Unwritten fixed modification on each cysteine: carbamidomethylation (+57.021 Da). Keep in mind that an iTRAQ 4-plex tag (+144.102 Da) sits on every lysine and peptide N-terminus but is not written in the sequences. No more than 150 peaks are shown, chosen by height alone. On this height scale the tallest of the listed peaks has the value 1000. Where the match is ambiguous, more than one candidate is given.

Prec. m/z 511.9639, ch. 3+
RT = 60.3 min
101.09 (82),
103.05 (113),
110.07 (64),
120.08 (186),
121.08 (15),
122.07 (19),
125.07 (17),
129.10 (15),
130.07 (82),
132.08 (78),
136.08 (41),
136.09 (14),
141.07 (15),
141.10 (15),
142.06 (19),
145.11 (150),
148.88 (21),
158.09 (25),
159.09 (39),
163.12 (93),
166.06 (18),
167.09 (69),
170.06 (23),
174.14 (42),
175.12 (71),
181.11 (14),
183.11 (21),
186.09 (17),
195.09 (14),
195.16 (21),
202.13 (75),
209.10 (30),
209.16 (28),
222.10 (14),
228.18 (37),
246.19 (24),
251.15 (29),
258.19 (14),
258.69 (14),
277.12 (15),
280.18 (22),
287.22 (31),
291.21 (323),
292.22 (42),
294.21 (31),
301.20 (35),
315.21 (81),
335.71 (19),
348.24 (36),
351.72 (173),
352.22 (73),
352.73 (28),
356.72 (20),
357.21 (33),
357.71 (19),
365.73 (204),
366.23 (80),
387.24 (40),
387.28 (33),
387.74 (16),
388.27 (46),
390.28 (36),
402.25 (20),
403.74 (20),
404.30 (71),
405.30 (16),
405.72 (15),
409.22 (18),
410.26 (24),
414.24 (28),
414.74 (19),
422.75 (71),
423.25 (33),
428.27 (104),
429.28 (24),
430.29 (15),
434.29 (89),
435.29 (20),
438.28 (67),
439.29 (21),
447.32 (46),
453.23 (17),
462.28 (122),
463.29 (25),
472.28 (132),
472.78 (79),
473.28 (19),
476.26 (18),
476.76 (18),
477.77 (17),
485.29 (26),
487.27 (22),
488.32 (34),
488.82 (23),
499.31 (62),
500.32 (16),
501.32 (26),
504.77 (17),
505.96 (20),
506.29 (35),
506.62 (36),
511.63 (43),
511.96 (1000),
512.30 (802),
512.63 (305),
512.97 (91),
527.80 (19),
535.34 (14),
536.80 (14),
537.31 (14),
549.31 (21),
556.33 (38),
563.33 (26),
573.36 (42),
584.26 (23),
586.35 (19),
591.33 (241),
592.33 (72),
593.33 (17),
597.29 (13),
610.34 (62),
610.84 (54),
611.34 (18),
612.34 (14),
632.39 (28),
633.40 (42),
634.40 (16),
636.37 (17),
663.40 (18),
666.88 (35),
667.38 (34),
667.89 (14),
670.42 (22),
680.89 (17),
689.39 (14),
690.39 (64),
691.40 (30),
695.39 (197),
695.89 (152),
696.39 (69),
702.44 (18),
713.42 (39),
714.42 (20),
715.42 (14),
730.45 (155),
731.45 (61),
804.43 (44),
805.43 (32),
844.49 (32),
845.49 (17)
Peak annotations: 120.08 -> imm(F); 121.08 -> imm(F) 13C; 145.11 -> whole tag; 158.09 -> y1-NH3; 159.09 -> imm(W); 174.14 -> a1; 175.12 -> y1; 202.13 -> b1; 277.12 -> internal FE; 287.22 -> a2; 315.21 -> b2; 357.21 -> y4-NH3^2; 357.71 -> y4-NH3^2 13C; 365.73 -> y4^2; 366.23 -> y4^2 13C; 414.24 -> y5-NH3^2; 414.74 -> y5-NH3^2 13C; 422.75 -> y5^2; 423.25 -> y5^2 13C; 430.29 -> y2-NH3; 434.29 -> a3; 435.29 -> a3 13C; 447.32 -> y2; 462.28 -> b3; 463.29 -> b3 13C; 472.28 -> y6^2; 472.78 -> y6^2 13C; 473.28 -> y6^2 13C2; 505.96 -> precursor-H2O^3; 506.29 -> precursor-NH3^3; 506.62 -> precursor-NH3^3 13C; 511.96 -> precursor^3; 512.30 -> precursor^3 13C; 512.63 -> precursor^3 13C2; 512.97 -> precursor^3 13C3; 527.80 -> y7-H2O^2; 536.80 -> y7^2; 537.31 -> y7^2 13C; 556.33 -> internal PWK; 563.33 -> a4; 591.33 -> b4; 592.33 -> b4 13C; 593.33 -> b4 13C2; 610.34 -> y8^2; 610.84 -> y8^2 13C; 611.34 -> y8^2 13C2; 633.40 -> y3; 634.40 -> y3 13C; 666.88 -> y9^2; 667.38 -> y9^2 13C; 667.89 -> y9^2 13C2; 690.39 -> b5; 691.40 -> b5 13C; 713.42 -> y4-NH3; 714.42 -> y4-NH3 13C; 715.42 -> y4-NH3 13C2; 730.45 -> y4; 731.45 -> y4 13C; 804.43 -> b6; 844.49 -> y5; 845.49 -> y5 13C
Sequence: GLFEVNPWKR
Estimated probability: 0.99
Modifications: only the fixed ones
Formula: C67[13C]6H112N18[15N]2O16
Monoisotopic mass: 1532.8707 Da
Share of listed intensity explained: 60%
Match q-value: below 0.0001
Protein's organism: Homo sapiens
Measured neutral mass: 1532.870 Da
Residues the ladder does not order: none

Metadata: Sample source (organism): Homo sapiens. The study examines the proteomic basis of intracranial aneurysm formation, rupture and subsequent cerebral vasospasm. Pooled brain vessel tissue and serum from three patient subgroups with intracranial aneurysm and a control group without cerebrovascular disorder were compared by iTRAQ labelling, with each run holding all four groups. Enzymatic digestion was performed using trypsin. Fragmentation was carried out by HCD, with LTQ Orbitrap as the instrument.